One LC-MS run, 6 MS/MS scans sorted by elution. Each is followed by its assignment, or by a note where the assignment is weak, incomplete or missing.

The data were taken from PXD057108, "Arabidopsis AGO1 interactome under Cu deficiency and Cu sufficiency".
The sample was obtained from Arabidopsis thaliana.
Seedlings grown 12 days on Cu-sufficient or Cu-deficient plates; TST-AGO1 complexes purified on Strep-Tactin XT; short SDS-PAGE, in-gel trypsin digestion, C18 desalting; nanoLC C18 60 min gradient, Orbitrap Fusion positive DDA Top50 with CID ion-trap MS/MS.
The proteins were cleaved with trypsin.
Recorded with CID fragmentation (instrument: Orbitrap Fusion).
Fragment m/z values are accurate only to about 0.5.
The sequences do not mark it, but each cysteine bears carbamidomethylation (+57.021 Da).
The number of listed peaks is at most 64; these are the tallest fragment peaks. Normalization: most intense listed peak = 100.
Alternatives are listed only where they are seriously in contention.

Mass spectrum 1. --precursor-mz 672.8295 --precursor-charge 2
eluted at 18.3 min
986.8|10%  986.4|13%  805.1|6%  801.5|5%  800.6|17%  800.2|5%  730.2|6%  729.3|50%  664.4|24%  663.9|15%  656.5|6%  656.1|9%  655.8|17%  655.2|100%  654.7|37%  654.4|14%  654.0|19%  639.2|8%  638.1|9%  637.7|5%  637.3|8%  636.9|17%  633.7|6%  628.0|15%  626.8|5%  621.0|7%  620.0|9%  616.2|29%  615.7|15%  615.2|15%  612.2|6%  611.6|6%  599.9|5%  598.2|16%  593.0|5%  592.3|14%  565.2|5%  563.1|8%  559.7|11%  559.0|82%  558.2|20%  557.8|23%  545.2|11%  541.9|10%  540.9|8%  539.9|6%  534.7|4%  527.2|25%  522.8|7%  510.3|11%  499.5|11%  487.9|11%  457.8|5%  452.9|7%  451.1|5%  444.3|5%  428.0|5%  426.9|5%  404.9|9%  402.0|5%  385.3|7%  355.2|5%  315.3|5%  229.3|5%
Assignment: TEKDAAPNANSAR
ID confidence: 40%
Other contenders: EGKIDEGAAYYK via the M+1 peak - 20%
Peak annotations under the best match: y7 = 729.3, y10 = 986.4, y11 2+ = 557.8, b5 = 545.2, b6 = 616.2, b5-H2O = 527.2, b6-H2O = 598.2, precursor-H2O 2+ = 663.9, y7 isotope = 730.2

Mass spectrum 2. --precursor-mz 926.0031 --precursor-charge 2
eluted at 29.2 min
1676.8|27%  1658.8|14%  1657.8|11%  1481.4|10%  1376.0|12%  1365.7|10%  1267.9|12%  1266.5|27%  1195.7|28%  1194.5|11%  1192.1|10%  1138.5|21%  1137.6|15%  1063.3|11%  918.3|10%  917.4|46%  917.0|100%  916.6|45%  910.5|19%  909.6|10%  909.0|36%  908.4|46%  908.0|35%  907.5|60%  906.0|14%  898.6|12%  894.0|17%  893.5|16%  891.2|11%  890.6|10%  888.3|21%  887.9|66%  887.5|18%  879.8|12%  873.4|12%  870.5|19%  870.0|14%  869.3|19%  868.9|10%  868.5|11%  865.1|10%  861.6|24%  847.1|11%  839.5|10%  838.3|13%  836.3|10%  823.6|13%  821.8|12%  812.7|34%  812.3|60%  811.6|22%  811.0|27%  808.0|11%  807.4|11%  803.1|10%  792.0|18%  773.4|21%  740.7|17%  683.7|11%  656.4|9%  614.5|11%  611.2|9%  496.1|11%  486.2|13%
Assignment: ELKDVAGGKVNQAHLDR via the M+1 peak
ID confidence: 35%
Other contenders: ELKDVAGGKVN(deam)QAHLDR - 10%; ELKDVAGGKVNQ(deam)AHLDR - 10%
Peak annotations under the best match: y5 = 611.2, y10 = 1137.6, y11 = 1194.5, y14 2+ = 740.7, b4 = 486.2, b6 = 656.4, b9 = 898.6, y7-NH3 = 836.3, b16-H2O = 1657.8, b16-NH3 = 1658.8, precursor-H2O 2+ = 916.6, precursor-NH3 2+ = 917.4

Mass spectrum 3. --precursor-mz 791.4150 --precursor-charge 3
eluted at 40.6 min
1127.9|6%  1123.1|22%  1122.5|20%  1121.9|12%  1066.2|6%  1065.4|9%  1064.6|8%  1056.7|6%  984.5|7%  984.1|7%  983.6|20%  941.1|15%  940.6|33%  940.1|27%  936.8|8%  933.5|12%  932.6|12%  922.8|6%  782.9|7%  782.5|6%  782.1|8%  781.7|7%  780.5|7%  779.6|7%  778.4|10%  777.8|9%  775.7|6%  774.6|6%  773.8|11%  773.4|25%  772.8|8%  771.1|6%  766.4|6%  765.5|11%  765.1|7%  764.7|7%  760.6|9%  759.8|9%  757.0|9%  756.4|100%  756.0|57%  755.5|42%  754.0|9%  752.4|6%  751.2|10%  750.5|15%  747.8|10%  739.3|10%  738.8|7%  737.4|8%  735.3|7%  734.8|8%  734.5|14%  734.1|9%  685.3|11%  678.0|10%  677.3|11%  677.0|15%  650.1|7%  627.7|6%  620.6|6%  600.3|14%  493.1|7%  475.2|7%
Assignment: KNYSPPSIDAVGPIPTKESGASR via the M+1 peak
ID confidence: 90%
Cleavages seen: 8 of 22
Peak annotations: y7 = 734.5, y9 = 932.6, y12 2+ = 600.3, y14 2+ = 685.3, y19 2+ = 940.1, y20 2+ = 983.6, y21 2+ = 1065.4, y22 2+ = 1122.5, b4 = 493.1, b4-H2O = 475.2, b7-H2O = 756.4

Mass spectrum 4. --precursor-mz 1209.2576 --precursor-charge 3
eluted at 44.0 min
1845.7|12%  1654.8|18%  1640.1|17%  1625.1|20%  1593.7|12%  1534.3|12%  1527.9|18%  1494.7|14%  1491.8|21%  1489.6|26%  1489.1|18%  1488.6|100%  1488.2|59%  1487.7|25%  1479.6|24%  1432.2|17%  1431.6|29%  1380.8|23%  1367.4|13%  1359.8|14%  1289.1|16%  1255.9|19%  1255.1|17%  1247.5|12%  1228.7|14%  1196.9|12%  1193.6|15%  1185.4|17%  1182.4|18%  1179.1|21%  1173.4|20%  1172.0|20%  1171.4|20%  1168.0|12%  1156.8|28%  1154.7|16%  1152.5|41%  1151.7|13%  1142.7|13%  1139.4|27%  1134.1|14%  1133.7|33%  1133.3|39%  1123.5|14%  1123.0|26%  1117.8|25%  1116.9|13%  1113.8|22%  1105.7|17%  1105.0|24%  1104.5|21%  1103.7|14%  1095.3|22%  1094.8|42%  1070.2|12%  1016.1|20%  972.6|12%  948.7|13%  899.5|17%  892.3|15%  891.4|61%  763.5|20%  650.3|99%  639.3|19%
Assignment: RGPQTVHDASN(deam)QSFQQYGNQYTPAGQLPPPPSR via the M+1 peak
ID confidence: 25%
Other contenders: RGPQTVHDASNQSFQQYGN(deam)QYTPAGQLPPPPSR via the M+1 peak - 20%; RGPQTVHDASNQSFQQYGNQYTPAGQLPPPPSR via the M+2 peak - 15%; RGPQTVHDASNQSFQQYGNQ(deam)YTPAGQLPPPPSR via the M+1 peak - 10%
Peak annotations under the best match: y6 = 650.3, y7 = 763.5, y13 = 1380.8, y23 2+ = 1289.1, y29 2+ = 1593.7, b6 = 639.3, b15 = 1654.8, b20 2+ = 1123.0, b22 2+ = 1255.1, b26 2+ = 1431.6, b27 2+ = 1488.6, y14-NH3 = 1491.8, y8 or b8 = 891.4, b25 2+ or y25 2+ = 1367.4

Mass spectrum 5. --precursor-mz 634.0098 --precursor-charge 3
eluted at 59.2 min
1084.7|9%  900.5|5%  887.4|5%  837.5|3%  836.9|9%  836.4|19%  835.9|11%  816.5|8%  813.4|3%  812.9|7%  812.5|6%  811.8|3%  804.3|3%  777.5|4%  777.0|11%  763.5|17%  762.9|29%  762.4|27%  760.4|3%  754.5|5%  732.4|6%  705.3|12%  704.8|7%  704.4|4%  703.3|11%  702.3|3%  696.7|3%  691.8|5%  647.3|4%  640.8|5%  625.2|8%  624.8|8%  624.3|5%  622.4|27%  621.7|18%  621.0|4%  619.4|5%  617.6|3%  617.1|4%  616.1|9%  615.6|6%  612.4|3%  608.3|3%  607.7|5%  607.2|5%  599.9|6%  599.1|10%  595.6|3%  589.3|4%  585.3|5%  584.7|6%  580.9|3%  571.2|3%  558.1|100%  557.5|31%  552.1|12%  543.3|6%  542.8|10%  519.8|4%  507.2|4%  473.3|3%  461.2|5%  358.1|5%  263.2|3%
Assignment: LYAPESAPALALNAQ(deam)IEK
ID confidence: 80%
Other contenders: LYAPESAPALALN(deam)AQIEK - 5%
Peak annotations under the best match: y5 = 589.3, y6 = 703.3, y7 = 816.5, y8 = 887.4, y15 2+ = 777.0, b7 = 732.4, b9 = 900.5, b11 = 1084.7, b11 2+ = 542.8, b12 2+ = 599.1, y6 isotope = 704.4

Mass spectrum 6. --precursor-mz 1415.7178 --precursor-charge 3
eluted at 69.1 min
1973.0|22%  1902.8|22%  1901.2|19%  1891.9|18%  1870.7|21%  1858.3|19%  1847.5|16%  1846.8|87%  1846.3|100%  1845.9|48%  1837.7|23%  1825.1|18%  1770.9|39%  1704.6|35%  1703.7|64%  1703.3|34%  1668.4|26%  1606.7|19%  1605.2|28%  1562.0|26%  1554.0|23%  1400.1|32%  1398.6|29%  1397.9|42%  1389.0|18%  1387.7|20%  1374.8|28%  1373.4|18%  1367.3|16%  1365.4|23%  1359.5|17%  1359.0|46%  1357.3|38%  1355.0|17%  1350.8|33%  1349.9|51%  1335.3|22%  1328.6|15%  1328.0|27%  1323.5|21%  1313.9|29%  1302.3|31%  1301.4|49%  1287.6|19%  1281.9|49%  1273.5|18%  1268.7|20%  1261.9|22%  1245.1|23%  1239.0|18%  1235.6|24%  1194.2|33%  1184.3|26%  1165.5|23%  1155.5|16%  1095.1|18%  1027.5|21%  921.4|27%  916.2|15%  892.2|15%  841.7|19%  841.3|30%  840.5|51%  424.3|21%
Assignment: LLSLQPTSADVVYKEVN(deam)DSELSSPSSDNLEDAPPSISLVK
ID confidence: 45%
Other contenders: LLSLQPTSADVVYKEVNDSELSSPSSDN(deam)LEDAPPSISLVK - 20%
Peak annotations under the best match: y11 = 1155.5, y12 = 1268.7, y23 2+ = 1194.2, y25 2+ = 1301.4, y35 2+ = 1846.3, b13 = 1387.7, b23 2+ = 1239.0, b24 2+ = 1287.6, b26 2+ = 1374.8, y8 or b8 = 840.5, y32 2+ or b32 2+ = 1703.3